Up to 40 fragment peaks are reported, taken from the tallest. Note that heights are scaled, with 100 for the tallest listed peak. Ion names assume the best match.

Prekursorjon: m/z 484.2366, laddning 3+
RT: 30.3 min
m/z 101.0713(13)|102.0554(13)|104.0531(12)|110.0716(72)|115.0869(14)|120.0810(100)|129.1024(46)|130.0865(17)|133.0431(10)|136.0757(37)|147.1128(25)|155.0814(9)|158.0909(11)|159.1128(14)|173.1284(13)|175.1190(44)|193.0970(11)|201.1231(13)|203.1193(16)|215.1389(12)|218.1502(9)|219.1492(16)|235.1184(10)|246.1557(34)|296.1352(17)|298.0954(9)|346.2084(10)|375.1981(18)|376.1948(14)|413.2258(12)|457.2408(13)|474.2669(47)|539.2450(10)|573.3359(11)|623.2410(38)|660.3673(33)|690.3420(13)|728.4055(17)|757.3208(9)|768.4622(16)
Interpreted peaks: 175.1190 is y1 +R | 246.1557 is y2 +A | 375.1981 is y3 +E | 474.2669 is y4 +V | 573.3359 is y5 +V | 660.3673 is y6 +S | 296.1352 is b3 +ASH | 623.2410 is b6 +PDD | 158.0909 is y1-NH3 | 457.2408 is y4-NH3 | 235.1184 is internal HP | 102.0554 is imm(E) | 110.0716 is imm(H)
Assignment: ASHPDDPASVVEAR (confidence 0.99)
Calculated monoisotopic mass: 1449.6848 Da; Intensity explained: 42%; Backbone bonds with an ion: 8 of 13; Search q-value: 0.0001; Measured neutral mass: 1449.688 Da

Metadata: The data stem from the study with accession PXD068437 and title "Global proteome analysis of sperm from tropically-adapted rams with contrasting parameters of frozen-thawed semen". The specimen is from Ovis aries. Recorded for this sample: strain: hair sheep. Digestion: trypsin. Acquisition instrument: Q Exactive Plus.